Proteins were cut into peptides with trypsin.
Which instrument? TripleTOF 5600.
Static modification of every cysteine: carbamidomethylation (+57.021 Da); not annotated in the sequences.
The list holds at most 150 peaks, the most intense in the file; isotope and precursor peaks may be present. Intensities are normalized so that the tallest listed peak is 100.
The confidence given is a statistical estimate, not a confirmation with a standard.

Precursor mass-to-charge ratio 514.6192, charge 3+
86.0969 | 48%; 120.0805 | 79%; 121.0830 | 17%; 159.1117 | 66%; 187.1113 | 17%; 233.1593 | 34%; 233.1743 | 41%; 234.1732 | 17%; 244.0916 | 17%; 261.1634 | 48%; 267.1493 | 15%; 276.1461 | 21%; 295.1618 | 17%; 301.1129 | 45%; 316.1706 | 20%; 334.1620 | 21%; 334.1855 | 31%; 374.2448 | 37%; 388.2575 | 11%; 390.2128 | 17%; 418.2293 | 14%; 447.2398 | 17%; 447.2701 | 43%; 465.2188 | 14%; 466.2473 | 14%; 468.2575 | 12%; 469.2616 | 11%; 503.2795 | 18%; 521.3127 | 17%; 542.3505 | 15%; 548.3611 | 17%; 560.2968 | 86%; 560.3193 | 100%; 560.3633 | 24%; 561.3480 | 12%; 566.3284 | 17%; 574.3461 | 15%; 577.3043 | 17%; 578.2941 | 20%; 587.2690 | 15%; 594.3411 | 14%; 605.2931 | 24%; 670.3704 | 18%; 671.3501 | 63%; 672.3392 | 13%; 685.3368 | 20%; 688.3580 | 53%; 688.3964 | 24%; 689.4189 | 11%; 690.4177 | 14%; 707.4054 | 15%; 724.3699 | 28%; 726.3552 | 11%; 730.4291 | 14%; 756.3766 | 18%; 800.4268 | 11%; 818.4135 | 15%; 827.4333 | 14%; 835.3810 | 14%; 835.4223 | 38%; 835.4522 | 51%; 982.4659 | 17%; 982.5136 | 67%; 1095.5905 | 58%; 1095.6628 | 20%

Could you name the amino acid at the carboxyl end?
K = lysine.

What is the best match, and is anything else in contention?
SVFIIFFQGDQLK (prob. 99%)

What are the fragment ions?
  86.0969 immonium L/I
  120.0805 immonium F
  121.0830 immonium F 13C
  159.1117 a2
  187.1113 b2
  301.1129 internal QGD
  316.1706 b3-18
  374.2448 internal FII
  388.2575 y3
  503.2795 y4
  521.3127 internal FIIF
  560.2968 y5
  688.3580 y6
  707.4054 b6
  818.4135 y7-17
  835.4223 y7
  982.5136 y8
  1095.5905 y9

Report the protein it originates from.
V-type proton ATPase 116 kDa subunit a 1 (ATP6V0A1, Q93050), residues 218 to 230.

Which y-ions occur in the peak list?
y3, y4, y5, y6, y7, y8 and y9.

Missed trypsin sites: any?
Count: 0.